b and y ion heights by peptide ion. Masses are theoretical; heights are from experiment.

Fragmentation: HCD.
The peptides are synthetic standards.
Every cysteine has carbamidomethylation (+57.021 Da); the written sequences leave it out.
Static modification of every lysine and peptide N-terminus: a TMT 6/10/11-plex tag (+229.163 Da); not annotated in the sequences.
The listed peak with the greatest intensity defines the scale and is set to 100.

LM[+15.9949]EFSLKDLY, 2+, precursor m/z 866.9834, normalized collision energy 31
343.254 36 b1
490.290 8 b2
619.332 11 b3
662.391 16 b7(2+)
719.904 100 b8(2+)
766.401 7 b4
767.450 18 y4
776.446 33 b9(2+)
853.433 7 b5
880.534 12 y5
966.517 3 b6
967.566 20 y6
1114.635 19 y7
1243.677 13 y8
1390.713 9 y9

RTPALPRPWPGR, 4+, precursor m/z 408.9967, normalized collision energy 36
165.100 6 y3(2+)
175.119 56 y1
193.639 30 b1(2+)
232.140 10 y2
244.163 9 b2(2+)
306.666 6 y5(2+)
328.208 26 b4(2+)
329.193 100 y3
341.220 18 b7(3+)
373.571 2 b8(3+)
382.889 3 y10(3+)
384.750 49 b5(2+)
386.271 6 b1
433.243 79 y7(2+)
435.598 11 b9(3+)
467.949 2 b10(3+)
486.956 10 b11(3+)
489.785 30 y8(2+)
511.327 2 b7(2+)
515.273 17 y4
525.304 47 y9(2+)
559.853 2 b8(2+)
573.830 49 y10(2+)
612.325 82 y5
624.354 8 y11(2+)
652.893 2 b9(2+)
655.409 8 b4
768.493 10 b5

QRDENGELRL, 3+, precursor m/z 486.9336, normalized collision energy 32
132.102 5 y1
257.669 5 b2(2+)
288.203 20 y2
315.182 23 b3(2+)
358.229 7 b1
379.703 16 b4(2+)
401.287 44 y3
436.725 9 b5(2+)
465.236 10 b6(2+)
529.757 100 b7(2+)
551.286 2 y9(2+)
586.299 17 b8(2+)
587.351 14 y5
701.394 12 y6
830.437 6 y7
945.464 2 y8
1058.506 1 b7

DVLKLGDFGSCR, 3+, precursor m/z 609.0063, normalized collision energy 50
175.119 39 y1
335.150 6 y2
345.197 100 b1
422.182 3 y3
444.266 42 b2
457.807 11 b4(2+)
479.203 8 y4
514.349 1 b5(2+)
542.860 3 b6(2+)
557.350 26 b3
600.374 13 b7(2+)
626.271 48 y5
741.298 1 y6
798.320 5 y7
911.404 4 y8